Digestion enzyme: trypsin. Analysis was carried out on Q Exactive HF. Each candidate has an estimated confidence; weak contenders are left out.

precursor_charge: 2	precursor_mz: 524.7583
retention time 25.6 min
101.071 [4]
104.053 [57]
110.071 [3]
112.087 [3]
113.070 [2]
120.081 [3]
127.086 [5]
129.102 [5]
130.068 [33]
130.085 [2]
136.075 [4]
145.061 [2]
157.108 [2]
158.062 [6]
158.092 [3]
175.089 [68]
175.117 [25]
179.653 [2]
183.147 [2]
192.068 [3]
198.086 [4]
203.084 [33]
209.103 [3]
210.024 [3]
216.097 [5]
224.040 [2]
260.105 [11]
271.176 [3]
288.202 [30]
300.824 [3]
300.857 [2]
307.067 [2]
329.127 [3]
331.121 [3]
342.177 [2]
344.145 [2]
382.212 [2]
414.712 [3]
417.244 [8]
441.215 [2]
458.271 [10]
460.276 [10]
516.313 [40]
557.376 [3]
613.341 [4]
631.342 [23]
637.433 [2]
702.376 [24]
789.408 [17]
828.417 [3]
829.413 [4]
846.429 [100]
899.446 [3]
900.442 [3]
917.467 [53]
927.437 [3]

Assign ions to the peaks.
175.117 [y1], 288.202 [y2], 417.244 [y3], 516.313 [y4], 631.342 [y5], 702.376 [y6], 789.408 [y7], 846.429 [y8], 917.467 [y9], 203.084 [b2], 260.105 [b3], 157.108 [y1-H2O], 158.092 [y1-NH3], 271.176 [y2-NH3], 828.417 [y8-H2O], 414.712 [y8-H2O 2+], 900.442 [y9-NH3], 329.127 [b4-H2O], 175.089 [a2], 145.061 [GS internal], 198.086 [AGS-H2O internal], 216.097 [AGS internal], 331.121 [GSAD internal], 344.145 [DVE internal], 104.053 [M immonium], 112.087 [R-NH3 immonium]

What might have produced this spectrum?
MAGSADVEIR - confident

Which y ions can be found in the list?
y1, y2, y3, y4, y5, y6, y7, y8 and y9.

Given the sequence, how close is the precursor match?
The m/z should be 524.7582 in theory, so the error is +0.1 ppm.